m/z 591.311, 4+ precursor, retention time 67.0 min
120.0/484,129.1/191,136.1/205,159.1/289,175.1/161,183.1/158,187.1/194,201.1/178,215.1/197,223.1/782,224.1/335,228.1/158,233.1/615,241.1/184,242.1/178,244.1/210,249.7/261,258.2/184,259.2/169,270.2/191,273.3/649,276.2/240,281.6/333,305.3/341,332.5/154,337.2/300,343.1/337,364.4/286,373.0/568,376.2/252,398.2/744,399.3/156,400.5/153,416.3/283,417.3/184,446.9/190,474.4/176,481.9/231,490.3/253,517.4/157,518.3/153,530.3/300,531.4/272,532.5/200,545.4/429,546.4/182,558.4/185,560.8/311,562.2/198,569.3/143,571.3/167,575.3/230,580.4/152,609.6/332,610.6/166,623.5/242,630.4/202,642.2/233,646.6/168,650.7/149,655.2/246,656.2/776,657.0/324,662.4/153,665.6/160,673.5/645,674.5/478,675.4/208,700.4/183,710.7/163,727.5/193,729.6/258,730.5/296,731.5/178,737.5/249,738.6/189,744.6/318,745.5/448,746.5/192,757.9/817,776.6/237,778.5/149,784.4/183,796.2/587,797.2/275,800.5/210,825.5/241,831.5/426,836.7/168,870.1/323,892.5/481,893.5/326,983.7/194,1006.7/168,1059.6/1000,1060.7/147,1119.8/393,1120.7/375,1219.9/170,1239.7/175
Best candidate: RIQM(ox)QVDQEVNLFDVDLRK
P(correct): 99%
Modifications: oxidation on M4
Explained intensity: 27%
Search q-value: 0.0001
Taxon: Toxoplasma gondii
Observed mass: 2361.215 Da
Stretches of unproven order: R1-I2, D7-V10, N11-L12, L17-K19
Peak labels: 120.0 F immonium, 129.1 y1-H2O or a1, 270.2 b2, 273.3 b4²⁺, 337.2 b5²⁺, 398.2 b3, 416.3 y3, 446.9 y7²⁺, 517.4 a4, 531.4 y4, 545.4 b4, 546.4 b4 M+1, 630.4 y5, 673.5 b5, 745.5 y6, 746.5 y6 M+1, 796.2 y13²⁺, 800.5 b13-H2O²⁺, 892.5 y7, 893.5 y7 M+1, 1119.8 y9

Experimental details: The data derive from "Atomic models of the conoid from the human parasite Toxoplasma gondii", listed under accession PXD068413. Sample from Toxoplasma gondii. Proteins were cut into peptides with trypsin. Note that the instrument was Orbitrap Eclipse. Low-resolution MS/MS; allow 0.5 m/z on fragment masses.